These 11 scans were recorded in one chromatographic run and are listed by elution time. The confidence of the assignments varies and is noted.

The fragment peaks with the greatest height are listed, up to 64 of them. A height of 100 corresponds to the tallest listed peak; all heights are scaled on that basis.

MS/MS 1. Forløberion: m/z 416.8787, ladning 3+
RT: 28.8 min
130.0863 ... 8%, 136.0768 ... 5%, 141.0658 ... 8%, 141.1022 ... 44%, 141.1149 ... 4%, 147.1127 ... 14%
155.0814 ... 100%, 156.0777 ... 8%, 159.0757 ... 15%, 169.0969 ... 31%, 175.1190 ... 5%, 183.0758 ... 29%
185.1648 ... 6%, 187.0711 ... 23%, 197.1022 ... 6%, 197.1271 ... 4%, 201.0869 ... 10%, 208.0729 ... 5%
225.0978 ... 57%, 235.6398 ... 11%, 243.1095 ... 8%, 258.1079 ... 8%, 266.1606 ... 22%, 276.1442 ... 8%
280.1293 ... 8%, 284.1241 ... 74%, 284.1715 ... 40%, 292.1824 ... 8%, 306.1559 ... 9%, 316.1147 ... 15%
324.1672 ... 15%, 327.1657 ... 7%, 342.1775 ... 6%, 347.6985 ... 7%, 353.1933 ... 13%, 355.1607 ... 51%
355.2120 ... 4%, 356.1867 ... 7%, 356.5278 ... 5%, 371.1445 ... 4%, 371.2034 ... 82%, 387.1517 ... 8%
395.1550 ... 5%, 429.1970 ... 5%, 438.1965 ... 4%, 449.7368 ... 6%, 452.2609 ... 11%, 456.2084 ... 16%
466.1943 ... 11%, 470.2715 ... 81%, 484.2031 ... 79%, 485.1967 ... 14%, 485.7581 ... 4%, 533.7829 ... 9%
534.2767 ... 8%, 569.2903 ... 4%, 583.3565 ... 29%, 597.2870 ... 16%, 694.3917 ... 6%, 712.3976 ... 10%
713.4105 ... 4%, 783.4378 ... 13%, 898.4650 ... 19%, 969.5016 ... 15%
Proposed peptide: [-18.0106]-EAPADAEIVSHK
P(correct): 70%
Assignments: 147.1127 is y1, 284.1715 is y2, 371.2034 is y3, 470.2715 is y4, 235.6398 is y4^2+, 583.3565 is y5, 292.1824 is y5^2+, 712.3976 is y6, 783.4378 is y7, 898.4650 is y8, 449.7368 is y8^2+, 969.5016 is y9, 533.7829 is y10^2+, 356.1867 is y10^3+, 183.0758 is b2, 280.1293 is b3, 466.1943 is b5, 130.0863 is y1-17, 266.1606 is y2-18, 353.1933 is y3-18, 452.2609 is y4-18, 694.3917 is y6-18, 347.6985 is y6-18^2+, 155.0814 is a2, 438.1965 is a5, 141.1022 is int AP-28, 159.0757 is int AD-28, 169.0969 is int AP, 187.0711 is int AD, 197.1022 is int SH-28, 201.0869 is int AE, 225.0978 is int SH, 258.1079 is int ADA, 284.1241 is int PAD, 306.1559 is int VSH-18, 316.1147 is int DAE, 324.1672 is int VSH, 355.1607 is int APAD, 387.1517 is int ADAE, 429.1970 is int DAEI, 484.2031 is int PADAE, 597.2870 is int PADAEI

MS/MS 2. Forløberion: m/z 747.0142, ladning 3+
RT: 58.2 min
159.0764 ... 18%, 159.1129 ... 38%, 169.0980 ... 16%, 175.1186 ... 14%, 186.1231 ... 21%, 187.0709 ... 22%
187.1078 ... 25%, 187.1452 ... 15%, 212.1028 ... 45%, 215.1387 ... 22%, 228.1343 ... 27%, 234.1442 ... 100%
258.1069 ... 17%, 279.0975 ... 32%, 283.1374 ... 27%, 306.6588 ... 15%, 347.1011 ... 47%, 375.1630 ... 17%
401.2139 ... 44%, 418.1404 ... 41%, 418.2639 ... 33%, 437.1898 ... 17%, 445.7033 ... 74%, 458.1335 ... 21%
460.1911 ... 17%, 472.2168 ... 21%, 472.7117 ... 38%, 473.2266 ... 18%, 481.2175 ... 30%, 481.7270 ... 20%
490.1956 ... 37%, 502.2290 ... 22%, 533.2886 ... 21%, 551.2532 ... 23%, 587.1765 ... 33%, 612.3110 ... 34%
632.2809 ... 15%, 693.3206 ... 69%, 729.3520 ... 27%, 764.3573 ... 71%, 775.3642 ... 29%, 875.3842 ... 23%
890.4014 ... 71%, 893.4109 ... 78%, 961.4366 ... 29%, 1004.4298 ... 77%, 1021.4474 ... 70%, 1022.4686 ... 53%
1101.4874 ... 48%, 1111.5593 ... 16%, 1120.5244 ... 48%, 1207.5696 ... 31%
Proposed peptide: GGK[+57.0215]TPNYDAASVQEAC[+57.0215]DAISK
P(correct): 60%
Other possibilities: [+57.0215]-GGKTPNYDAASVQEAC[+57.0215]DAISK [15%]
Same sequence; the site is what is uncertain.
Assignments (top candidate): 234.1442 is y2, 418.2639 is y4, 533.2886 is y5, 693.3206 is y6, 764.3573 is y7, 893.4109 is y8, 1021.4474 is y9, 1120.5244 is y10, 1207.5696 is y11, 401.2139 is b4, 612.3110 is b6, 306.6588 is b6^2+, 775.3642 is b7, 890.4014 is b8, 445.7033 is b8^2+, 961.4366 is b9, 481.2175 is b9^2+, 875.3842 is y8-18, 1004.4298 is y9-17, 502.2290 is y9-18^2+, 283.1374 is b3-17, 437.1898 is b8-17^2+, 472.2168 is b9-18^2+, 472.7117 is b9-17^2+, 1101.4874 is b11-18, 551.2532 is b11-18^2+, 159.0764 is int AS, 159.1129 is int SV-28, 169.0980 is int SV-18, 187.0709 is int DA, 187.1078 is int SV, 212.1028 is int PN, 228.1343 is int VQ, 258.1069 is int QE, 279.0975 is int YD, 347.1011 is int AC[+57.0215]D, 375.1630 is int PNY, 418.1404 is int AC[+57.0215]DA, 490.1956 is int PNYD

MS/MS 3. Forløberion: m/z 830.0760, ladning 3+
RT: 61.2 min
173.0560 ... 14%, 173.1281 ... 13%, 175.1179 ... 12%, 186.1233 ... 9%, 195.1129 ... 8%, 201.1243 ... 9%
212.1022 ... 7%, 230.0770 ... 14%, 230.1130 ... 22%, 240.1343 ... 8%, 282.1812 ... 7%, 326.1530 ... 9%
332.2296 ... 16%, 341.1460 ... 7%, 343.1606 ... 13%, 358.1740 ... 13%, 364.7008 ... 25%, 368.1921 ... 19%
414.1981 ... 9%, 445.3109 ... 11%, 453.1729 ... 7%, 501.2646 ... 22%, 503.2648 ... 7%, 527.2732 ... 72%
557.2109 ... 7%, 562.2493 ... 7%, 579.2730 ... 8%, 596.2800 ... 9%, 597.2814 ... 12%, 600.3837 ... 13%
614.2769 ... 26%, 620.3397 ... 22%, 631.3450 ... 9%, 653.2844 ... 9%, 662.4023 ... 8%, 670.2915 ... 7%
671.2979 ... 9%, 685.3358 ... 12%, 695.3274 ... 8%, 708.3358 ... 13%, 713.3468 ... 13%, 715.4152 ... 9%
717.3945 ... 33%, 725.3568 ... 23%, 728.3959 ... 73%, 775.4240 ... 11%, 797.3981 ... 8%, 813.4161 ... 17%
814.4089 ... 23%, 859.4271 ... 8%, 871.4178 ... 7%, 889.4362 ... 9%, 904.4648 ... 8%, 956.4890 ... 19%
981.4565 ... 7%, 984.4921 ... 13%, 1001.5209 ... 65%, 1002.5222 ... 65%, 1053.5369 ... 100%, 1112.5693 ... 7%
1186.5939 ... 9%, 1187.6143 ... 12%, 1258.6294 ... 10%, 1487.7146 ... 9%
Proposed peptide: GN[+0.9840]GTGTTVTVLNDAGQPENSEIGKK
P(correct): 85%
PTMs: deamidation on N2
Formula: C102H170N30O42
Calculated monoisotopic mass: 2487.2089 Da
Precursor error: -1.1 ppm
Species: Cupriavidus metallidurans
Assignments: 332.2296 is y3, 445.3109 is y4, 775.4240 is y7, 904.4648 is y8, 1001.5209 is y9, 501.2646 is y9^2+, 1186.5939 is y11, 173.0560 is b2, 230.0770 is b3, 889.4362 is b10, 1002.5222 is b11, 1487.7146 is b16, 1112.5693 is y10-17, 671.2979 is b8-18, 871.4178 is b10-18, 984.4921 is b11-18, 341.1460 is int PEN, 343.1606 is int LND, 414.1981 is int LNDA

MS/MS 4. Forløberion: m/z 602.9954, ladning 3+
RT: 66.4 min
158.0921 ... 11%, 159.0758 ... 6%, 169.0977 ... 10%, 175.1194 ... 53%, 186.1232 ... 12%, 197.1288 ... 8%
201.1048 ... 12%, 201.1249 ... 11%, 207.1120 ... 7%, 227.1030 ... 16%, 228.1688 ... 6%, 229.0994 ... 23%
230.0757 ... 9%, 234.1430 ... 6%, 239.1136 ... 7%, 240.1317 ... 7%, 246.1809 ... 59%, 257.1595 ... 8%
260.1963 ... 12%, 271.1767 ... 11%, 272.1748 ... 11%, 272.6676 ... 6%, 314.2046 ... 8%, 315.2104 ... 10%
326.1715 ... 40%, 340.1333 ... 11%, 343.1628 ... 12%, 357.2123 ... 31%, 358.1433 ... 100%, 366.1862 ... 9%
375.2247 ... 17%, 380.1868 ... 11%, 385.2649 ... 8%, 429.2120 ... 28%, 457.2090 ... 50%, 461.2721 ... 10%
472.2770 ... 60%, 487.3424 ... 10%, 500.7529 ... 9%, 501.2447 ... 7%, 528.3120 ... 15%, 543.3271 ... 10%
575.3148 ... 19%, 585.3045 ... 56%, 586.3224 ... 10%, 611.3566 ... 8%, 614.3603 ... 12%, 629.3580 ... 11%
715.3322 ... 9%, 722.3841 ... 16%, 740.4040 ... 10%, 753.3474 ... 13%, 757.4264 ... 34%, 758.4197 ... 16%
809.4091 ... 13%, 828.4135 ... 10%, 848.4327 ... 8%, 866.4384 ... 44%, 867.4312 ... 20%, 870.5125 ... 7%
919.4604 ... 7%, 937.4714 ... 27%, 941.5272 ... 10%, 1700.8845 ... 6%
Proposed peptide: ASAK[+57.0215]LTQLAGSFNSQVK
P(correct): 70%
Assignments: 246.1809 is y2, 461.2721 is y4, 575.3148 is y5, 722.3841 is y6, 809.4091 is y7, 866.4384 is y8, 937.4714 is y9, 159.0758 is b2, 528.3120 is b5, 629.3580 is b6, 757.4264 is b7, 870.5125 is b8, 941.5272 is b9, 228.1688 is y2-18, 357.2123 is y3-17, 848.4327 is y8-18, 919.4604 is y9-18, 611.3566 is b6-18, 740.4040 is b7-17, 429.2120 is int NSQV

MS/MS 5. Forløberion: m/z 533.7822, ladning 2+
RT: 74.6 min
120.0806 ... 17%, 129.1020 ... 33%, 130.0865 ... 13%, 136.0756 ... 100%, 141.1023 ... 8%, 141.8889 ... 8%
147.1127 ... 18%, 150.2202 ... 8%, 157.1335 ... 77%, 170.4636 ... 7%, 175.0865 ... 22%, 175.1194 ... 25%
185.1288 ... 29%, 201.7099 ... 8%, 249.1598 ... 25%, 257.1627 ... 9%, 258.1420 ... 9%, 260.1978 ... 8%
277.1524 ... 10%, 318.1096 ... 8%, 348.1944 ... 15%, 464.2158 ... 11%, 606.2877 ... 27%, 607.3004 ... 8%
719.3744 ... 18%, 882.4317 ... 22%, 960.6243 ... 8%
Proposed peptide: ALYLAAW[+15.9949]DK
P(correct): 75%
Assignments: 147.1127 is y1, 464.2158 is y3, 606.2877 is y5, 719.3744 is y6, 882.4317 is y7, 185.1288 is b2, 348.1944 is b3, 129.1020 is y1-18, 130.0865 is y1-17, 157.1335 is a2, 318.1096 is int W[+15.9949]D, 136.0756 is imm. Y

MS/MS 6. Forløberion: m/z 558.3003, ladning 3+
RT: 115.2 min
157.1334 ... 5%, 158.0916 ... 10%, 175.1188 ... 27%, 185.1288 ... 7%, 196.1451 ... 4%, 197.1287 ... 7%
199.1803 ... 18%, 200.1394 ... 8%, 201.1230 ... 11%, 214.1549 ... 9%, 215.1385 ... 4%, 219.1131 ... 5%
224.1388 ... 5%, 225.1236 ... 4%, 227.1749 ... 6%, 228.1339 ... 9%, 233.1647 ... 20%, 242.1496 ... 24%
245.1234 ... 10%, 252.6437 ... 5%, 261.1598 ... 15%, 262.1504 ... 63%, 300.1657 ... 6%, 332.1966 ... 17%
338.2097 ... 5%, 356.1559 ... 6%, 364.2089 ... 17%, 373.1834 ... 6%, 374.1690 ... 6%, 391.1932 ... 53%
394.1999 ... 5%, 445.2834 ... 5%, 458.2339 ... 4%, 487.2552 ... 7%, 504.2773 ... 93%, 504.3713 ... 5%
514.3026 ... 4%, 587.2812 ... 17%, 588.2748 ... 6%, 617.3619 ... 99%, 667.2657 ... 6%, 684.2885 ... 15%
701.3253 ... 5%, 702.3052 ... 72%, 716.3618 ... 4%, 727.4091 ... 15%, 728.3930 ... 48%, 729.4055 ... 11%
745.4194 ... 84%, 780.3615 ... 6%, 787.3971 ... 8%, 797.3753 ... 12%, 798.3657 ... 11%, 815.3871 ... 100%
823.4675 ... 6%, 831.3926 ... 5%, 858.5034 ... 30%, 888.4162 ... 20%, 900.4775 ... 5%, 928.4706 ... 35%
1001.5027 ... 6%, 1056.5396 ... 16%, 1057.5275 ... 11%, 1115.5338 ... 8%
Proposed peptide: KGNTGEN[+0.9840]LLQLLESR
P(correct): 99%
PTMs: deamidation on N7
Formula: C70H121N21O26
Calculated monoisotopic mass: 1671.8792 Da
Precursor error: -0.1 ppm
Species: Cupriavidus metallidurans
Assignments: 175.1188 is y1, 262.1504 is y2, 391.1932 is y3, 504.2773 is y4, 252.6437 is y4^2+, 617.3619 is y5, 745.4194 is y6, 858.5034 is y7, 300.1657 is b3, 458.2339 is b5, 587.2812 is b6, 702.3052 is b7, 815.3871 is b8, 928.4706 is b9, 1056.5396 is b10, 158.0916 is y1-17, 245.1234 is y2-17, 373.1834 is y3-18, 374.1690 is y3-17, 487.2552 is y4-17, 727.4091 is y6-18, 728.3930 is y6-17, 364.2089 is y6-18^2+, 684.2885 is b7-18, 797.3753 is b8-18, 798.3657 is b8-17, 787.3971 is a8, 900.4775 is a9, 199.1803 is int LL-28, 214.1549 is int LQ-28, 227.1749 is int LL, 242.1496 is int LQ

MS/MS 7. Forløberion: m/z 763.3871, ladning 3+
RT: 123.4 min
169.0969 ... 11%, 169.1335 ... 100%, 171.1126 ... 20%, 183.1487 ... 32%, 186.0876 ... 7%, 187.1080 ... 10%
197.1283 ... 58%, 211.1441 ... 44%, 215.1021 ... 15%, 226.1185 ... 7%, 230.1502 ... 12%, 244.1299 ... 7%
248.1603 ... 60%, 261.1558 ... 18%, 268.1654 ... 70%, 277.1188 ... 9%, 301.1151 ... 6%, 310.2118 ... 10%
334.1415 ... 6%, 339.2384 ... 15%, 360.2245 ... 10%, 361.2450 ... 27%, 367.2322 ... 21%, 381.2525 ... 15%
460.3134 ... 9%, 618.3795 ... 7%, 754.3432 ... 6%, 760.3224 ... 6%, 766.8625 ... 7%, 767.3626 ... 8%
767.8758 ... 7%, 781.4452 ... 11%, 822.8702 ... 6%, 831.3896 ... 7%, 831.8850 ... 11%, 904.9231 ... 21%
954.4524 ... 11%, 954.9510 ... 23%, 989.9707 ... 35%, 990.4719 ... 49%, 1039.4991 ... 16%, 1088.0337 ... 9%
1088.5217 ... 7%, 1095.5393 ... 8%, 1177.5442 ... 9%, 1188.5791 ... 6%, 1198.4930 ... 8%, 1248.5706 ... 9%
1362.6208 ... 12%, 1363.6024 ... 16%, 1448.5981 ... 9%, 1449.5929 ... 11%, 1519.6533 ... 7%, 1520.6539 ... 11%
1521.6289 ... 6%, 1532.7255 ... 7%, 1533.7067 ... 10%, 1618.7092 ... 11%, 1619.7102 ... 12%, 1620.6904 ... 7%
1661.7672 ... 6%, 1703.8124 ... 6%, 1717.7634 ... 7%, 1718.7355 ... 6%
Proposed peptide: IPVAVFEGINAGDSDYSAVITK with a sodium ion in place of a proton (+21.982 Da) (unlocalised)
P(correct): 90%
Species: Cupriavidus metallidurans
Assignments: 248.1603 is y2, 361.2450 is y3, 460.3134 is y4, 618.3795 is y6, 781.4452 is y7, 1177.5442 is y11, 1248.5706 is y12, 1362.6208 is y13, 1532.7255 is y15, 766.8625 is y15^2+, 1661.7672 is y16, 831.3896 is y16^2+, 904.9231 is y17^2+, 954.4524 is y18^2+, 989.9707 is y19^2+, 1039.4991 is y20^2+, 1088.0337 is y21^2+, 211.1441 is b2, 310.2118 is b3, 381.2525 is b4, 230.1502 is y2-18, 822.8702 is y16-17^2+, 183.1487 is a2, 268.1654 is int PVA, 334.1415 is int FEG, 367.2322 is int PVAV, 767.3626 is y15^2+ M+1, 831.8850 is y16^2+ M+1, 954.9510 is y18^2+ M+1, 990.4719 is y19^2+ M+1

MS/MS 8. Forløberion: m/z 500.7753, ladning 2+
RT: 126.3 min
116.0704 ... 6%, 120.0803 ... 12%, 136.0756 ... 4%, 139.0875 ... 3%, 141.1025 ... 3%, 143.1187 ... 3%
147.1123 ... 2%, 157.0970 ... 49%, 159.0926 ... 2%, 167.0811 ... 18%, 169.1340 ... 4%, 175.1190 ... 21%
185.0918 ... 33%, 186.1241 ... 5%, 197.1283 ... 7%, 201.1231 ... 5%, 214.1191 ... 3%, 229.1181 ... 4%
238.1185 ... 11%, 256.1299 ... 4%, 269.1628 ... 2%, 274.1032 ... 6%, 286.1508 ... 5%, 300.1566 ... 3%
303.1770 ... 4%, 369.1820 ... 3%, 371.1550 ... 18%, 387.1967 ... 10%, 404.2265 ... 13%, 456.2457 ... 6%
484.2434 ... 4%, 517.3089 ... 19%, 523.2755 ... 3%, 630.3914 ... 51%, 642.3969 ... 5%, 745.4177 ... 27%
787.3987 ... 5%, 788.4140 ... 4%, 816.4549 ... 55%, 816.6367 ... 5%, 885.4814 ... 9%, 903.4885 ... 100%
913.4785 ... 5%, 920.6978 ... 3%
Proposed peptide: PSADLLTQR
P(correct): 99%
PTMs: none
Formula: C42H73N13O15
Calculated monoisotopic mass: 999.5349 Da
Precursor error: +1.1 ppm
Species: Cupriavidus metallidurans
Peptide ends: one end was not made by the enzyme
Assignments: 175.1190 is y1, 303.1770 is y2, 404.2265 is y3, 517.3089 is y4, 630.3914 is y5, 745.4177 is y6, 816.4549 is y7, 903.4885 is y8, 185.0918 is b2, 256.1299 is b3, 371.1550 is b4, 484.2434 is b5, 286.1508 is y2-17, 387.1967 is y3-17, 885.4814 is y8-18, 167.0811 is b2-18, 238.1185 is b3-18, 157.0970 is a2, 456.2457 is a5, 201.1231 is int DL-28, 229.1181 is int DL, 274.1032 is int SAD, 300.1566 is int ADL

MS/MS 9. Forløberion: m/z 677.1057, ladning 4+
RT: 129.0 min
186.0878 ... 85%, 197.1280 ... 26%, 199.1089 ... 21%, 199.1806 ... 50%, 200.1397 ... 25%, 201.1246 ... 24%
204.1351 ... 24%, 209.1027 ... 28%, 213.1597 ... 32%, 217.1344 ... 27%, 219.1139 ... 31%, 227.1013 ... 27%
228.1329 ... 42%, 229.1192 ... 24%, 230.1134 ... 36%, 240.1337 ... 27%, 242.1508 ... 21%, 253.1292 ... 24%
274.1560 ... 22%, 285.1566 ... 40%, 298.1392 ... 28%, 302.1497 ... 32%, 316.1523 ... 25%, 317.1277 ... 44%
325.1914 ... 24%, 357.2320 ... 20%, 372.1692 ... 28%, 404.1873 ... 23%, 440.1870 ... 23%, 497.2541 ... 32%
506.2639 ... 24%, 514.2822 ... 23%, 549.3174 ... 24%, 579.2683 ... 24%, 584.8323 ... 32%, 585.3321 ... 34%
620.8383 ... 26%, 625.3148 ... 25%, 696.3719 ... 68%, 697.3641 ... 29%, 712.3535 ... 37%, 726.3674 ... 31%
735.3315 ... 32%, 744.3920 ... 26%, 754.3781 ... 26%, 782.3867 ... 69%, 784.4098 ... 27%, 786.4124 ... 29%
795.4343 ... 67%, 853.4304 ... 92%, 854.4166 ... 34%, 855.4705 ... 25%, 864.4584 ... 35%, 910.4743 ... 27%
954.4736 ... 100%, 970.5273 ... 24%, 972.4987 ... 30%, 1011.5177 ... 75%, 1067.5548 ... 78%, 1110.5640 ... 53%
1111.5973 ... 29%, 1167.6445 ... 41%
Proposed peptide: AGVKPDQVSEVIMGQVLTAAS[-18.0106]GQNPAR
P(correct): 30%
Assignments: 782.3867 is y8, 853.4304 is y9, 954.4736 is y10, 1067.5548 is y11, 228.1329 is b3, 696.3719 is b7, 795.4343 is b8, 1011.5177 is b10, 506.2639 is b10^2+, 1110.5640 is b11, 625.3148 is y6-17, 864.4584 is b9-18, 497.2541 is b10-18^2+, 697.3641 is b14-18^2+, 200.1397 is a3, 285.1566 is int GQV, 298.1392 is int VSE-18, 316.1523 is int VSE, 317.1277 is int MGQ

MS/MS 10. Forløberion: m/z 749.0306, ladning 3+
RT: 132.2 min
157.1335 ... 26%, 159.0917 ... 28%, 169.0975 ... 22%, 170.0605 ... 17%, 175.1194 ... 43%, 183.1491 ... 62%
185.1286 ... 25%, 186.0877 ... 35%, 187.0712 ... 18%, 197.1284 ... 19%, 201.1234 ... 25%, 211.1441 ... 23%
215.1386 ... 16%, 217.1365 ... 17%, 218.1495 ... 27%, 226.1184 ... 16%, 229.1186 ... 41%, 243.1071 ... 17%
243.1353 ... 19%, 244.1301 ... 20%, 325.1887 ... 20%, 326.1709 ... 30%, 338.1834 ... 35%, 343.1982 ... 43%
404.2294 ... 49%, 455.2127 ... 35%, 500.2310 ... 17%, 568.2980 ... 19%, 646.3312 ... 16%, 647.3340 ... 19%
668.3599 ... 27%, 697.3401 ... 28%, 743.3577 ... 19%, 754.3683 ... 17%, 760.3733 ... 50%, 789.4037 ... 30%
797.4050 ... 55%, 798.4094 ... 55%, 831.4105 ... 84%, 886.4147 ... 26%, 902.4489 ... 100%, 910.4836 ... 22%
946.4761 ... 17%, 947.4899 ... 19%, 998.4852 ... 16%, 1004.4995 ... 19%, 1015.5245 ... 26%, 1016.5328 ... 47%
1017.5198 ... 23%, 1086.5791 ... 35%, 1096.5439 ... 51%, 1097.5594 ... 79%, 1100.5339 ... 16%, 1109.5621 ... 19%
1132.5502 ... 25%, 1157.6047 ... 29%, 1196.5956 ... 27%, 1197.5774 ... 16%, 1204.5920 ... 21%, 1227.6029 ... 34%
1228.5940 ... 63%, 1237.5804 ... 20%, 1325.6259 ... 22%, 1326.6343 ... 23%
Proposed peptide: GGALSMTTTVESYFGSHIMVR isolated at M+1
P(correct): 75%
Assignments: 175.1194 is y1, 946.4761 is y8, 1109.5621 is y9, 1196.5956 is y10, 1325.6259 is y11, 186.0877 is b3, 754.3683 is y13-18^2+, 1326.6343 is y11 M+1

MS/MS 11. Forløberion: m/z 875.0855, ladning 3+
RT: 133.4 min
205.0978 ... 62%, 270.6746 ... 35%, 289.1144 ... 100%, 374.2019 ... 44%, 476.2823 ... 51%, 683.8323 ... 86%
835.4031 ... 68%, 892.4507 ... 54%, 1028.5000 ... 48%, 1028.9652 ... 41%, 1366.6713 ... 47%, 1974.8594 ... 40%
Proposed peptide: GFEAYSWIGVFGPAH[+57.0215]MQPDTVTR
P(correct): 25%
Other possibilities: GFEAYSWIGVFGPAHM[+57.0215]QPDTVTR [10%]
Same sequence; the site is what is uncertain.
Assignments (top candidate): 476.2823 is y4, 1366.6713 is y12, 683.8323 is y12^2+, 835.4031 is y15^2+, 1028.5000 is y18^2+, 205.0978 is b2

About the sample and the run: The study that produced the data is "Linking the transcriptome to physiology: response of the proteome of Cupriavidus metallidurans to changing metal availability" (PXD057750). This one is from Cupriavidus metallidurans CH34. Conditions of this sample: medium: Tris-buffered mineral salt medium with sodium gluconate. Peptides were produced with trypsin as the protease. Setup: Orbitrap Exploris 480, HCD.